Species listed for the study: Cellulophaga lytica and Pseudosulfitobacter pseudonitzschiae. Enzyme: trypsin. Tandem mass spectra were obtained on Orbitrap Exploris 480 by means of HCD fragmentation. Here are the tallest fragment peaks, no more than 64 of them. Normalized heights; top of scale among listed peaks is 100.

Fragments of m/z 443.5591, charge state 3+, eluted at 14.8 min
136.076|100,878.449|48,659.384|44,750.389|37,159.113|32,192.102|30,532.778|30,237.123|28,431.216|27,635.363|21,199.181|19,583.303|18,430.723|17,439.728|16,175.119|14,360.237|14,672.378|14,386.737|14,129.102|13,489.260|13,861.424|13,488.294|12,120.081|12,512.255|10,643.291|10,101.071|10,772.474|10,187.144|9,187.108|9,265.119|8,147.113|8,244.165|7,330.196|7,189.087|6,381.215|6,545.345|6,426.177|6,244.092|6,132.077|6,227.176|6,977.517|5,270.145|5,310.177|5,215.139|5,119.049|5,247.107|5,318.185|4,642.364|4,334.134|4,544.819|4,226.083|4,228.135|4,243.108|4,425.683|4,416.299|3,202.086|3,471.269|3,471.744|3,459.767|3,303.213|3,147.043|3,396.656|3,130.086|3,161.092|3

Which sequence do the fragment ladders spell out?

Neutral precursor mass: 1327.655 Da, from m/z 443.5591 at charge 3+.

y series | from C-terminus | start H2O + H+ (19.018):
y1 175.119: +156.101 = R
y2 303.213: +128.094 = K
y3 360.237: +57.024 = G
y4 488.294: +128.057 = Q
y5 635.363: +147.069 = F
y6 750.389: +115.026 = D
y7 878.449: +128.060 = Q
y8 977.517: +99.068 = V
From: last y ion; to: whole peptide (MH+); difference: 351.15 = unidentified residues

These singly charged ions give only part of the sequence: [351.15 Da]VQDFQGKR.

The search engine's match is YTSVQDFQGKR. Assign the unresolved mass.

YTS weighs 351.143, for the gap of 351.15.
Peptide mass: 1327.652 Da (calculated).

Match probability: 99%
Fragment matches: y(1) 175.119; y(2) 303.213; y(3) 360.237; y(4) 488.294; y(5) 635.363; y(5)++ 318.185; y(6) 750.389; y(7) 878.449; y(7)++ 439.728; y(8) 977.517; y(8)++ 489.260; y(9)++ 532.778; y(10)++ 583.303; b(2) 265.119; y(4)-NH3 471.269; y(7)-NH3 861.424; y(7)-H2O++ 430.723; y(7)-NH3++ 431.216; b(2)-H2O 247.107; a(2) 237.123; int(SV-CO) 159.113; int(TS-CO) 161.092; int(SV) 187.108; int(TS) 189.087; int(VQ) 228.135; int(QD) 244.092; imm. Q 101.071; imm. F 120.081; imm. Y 136.076